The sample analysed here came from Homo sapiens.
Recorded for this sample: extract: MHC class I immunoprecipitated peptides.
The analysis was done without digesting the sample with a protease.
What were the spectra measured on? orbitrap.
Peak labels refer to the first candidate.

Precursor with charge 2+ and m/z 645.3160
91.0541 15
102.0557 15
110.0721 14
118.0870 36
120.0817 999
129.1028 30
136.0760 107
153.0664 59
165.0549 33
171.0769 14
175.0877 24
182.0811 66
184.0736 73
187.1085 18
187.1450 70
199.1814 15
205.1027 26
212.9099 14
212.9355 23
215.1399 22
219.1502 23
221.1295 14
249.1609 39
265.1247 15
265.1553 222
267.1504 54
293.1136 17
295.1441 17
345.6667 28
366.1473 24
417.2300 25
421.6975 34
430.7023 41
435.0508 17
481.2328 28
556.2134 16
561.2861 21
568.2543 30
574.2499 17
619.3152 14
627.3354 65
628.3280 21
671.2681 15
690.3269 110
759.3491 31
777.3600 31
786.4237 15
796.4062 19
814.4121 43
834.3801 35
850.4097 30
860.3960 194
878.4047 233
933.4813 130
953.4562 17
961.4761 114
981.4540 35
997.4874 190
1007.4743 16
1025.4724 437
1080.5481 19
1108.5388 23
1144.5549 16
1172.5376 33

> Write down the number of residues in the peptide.
Number of residues: 11.

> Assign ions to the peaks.
118.0870: y1; 265.1553: y2; 417.2300: b3; 561.2861: b5; 690.3269: b6; 345.6667: b6 2+; 777.3600: b7; 878.4047: b8; 1025.4724: b9; 1172.5376: b10; 759.3491: b7-H2O; 814.4121: b8-CH4SO; 860.3960: b8-H2O; 430.7023: b8-H2O 2+; 961.4761: b9-CH4SO; 1007.4743: b9-H2O; 1108.5388: b10-CH4SO; 850.4097: a8; 997.4874: a9; 1144.5549: a10; 267.1504: int(FF-CO); 295.1441: int(FF); 102.0557: E immonium; 120.0817: F immonium

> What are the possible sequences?
RIM[+15.9949]SGESTFFV
Conf.: 0.99

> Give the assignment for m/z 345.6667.
What appears at m/z 345.6667 is b6 2+, namely the first 6 residues (RIMSGE), charge 2+.

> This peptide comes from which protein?
DNA mismatch repair protein Msh6 (MSH6, P52701), residues 1182 to 1192.